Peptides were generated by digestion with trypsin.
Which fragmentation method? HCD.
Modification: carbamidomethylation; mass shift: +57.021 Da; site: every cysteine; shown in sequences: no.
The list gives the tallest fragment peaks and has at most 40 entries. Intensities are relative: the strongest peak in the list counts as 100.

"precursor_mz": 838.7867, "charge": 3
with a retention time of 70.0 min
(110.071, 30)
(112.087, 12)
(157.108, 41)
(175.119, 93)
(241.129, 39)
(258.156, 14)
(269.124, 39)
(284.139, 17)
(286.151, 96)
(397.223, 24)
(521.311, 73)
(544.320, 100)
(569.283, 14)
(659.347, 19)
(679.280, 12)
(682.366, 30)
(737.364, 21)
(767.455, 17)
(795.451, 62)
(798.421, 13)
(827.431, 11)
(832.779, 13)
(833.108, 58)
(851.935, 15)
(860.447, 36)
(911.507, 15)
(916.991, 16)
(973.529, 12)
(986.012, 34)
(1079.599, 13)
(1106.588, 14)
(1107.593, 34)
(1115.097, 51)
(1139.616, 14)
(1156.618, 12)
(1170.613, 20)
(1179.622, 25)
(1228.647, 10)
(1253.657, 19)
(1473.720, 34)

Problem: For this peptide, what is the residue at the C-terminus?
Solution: Arginine, i.e. R.

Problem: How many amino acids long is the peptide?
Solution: Number of residues: 21.

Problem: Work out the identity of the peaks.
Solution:
- y1, 175.119
- y5, 544.320
- y6, 659.347
- y9++, 521.311
- y15++, 860.447
- y16++, 916.991
- y17++, 973.529
- y19++, 1115.097
- y20++, 1179.622
- b2, 286.151
- b4, 569.283
- b5, 682.366
- b6, 795.451
- b9, 1107.593
- b12, 1473.720
- b12++, 737.364
- b16++, 986.012
- b19++, 1106.588
- b20++, 1170.613
- y1-H2O, 157.108
- y7-NH3, 798.421
- y8-NH3, 911.507
- y10-NH3, 1139.616
- y11-NH3, 1253.657
- y15-NH3++, 851.935
- b2-NH3, 269.124
- a2, 258.156
- a6, 767.455
- a9, 1079.599
- parent-H2O+++, 832.779
- parent-NH3+++, 833.108
- int PW, 284.139
- int PWL, 397.223
- int PSQHND, 679.280
- immonium H, 110.071
- immonium R-NH3, 112.087

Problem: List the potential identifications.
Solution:
1) REPWLLPSQHNDIIRDALGQR, very high

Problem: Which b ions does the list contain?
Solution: b2, b4, b5, b6, b9, b12, b16, b19 and b20.

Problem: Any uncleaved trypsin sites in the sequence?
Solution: Yes; the enzyme missed 2, after R1 and R15.

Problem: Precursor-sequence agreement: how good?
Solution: Calculation gives m/z 838.7823, hence an error of +5.2 ppm.